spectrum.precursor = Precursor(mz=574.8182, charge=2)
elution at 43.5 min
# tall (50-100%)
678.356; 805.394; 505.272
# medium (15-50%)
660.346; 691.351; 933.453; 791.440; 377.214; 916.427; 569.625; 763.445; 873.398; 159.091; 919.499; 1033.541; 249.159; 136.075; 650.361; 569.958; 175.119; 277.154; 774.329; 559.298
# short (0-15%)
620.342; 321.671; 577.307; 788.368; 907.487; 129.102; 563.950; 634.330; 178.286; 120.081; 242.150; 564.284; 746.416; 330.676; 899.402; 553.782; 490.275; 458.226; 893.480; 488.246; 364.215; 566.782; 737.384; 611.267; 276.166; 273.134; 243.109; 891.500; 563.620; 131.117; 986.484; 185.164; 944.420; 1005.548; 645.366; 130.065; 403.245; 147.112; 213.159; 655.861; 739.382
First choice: IQGIIAEYNK
Confidence: probable, 90%
Formula: C52H85N13O16 | Theoretical neutral mass: 1147.6237 Da | Backbone bonds with an ion: 3 of 9 | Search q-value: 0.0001 | Residues whose order the peaks leave open: I1-Q2, G3-I4, I5-N9
Marked peaks: 147.112 (y1), 737.384 (y6), 907.487 (y8), 242.150 (b2), 129.102 (y1-H2O), 136.075 (Imm-Y)

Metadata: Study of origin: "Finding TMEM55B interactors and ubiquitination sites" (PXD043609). The sample was prepared from Homo sapiens. The sample: strain: U2OS; material: cells; genotype: overexpression of TMEM55B-GFP; extract: GFP immunoprecipitation, gel bands. The digestion used trypsin. MS2 spectra: HCD, acquired on Orbitrap Fusion Lumos.